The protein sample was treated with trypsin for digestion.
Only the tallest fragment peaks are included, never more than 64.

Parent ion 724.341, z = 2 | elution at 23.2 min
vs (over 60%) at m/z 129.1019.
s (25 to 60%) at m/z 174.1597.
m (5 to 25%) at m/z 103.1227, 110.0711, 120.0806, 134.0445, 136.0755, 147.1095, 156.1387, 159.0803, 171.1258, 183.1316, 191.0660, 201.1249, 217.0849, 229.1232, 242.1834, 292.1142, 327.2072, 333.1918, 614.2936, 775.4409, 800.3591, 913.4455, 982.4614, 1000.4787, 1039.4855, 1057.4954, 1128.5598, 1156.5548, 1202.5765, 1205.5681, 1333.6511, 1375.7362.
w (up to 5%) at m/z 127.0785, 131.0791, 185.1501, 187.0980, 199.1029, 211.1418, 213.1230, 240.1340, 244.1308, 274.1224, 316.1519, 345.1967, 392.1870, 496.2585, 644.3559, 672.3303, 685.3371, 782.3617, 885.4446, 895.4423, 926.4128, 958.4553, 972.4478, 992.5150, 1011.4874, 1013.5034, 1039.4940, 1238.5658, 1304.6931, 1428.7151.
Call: VFTHEADLSGVTGD 99%
PTMs: none; Monoisotopic mass: 1446.6627 Da; Explained intensity: 32%; Bond coverage: 9 of 13; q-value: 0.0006; Observed mass: 1446.667 Da; Termini: one end was not made by the enzyme; Order not fixed by the main ion series: V1-E5
Fragment annotation: 110.0711 imm. H; 120.0806 imm. F; 134.0445 y(1); 191.0660 y(2); 244.1308 internal-SGV; 292.1142 y(3); 316.1519 internal-DLS; 614.2936 b(5); 685.3371 b(6); 800.3591 b(7); 885.4446 a(8); 895.4423 b(8)-H2O; 913.4455 b(8); 982.4614 b(9)-H2O; 1000.4787 b(9); 1039.4855 b(10)-H2O; 1057.4954 b(10); 1156.5548 b(11)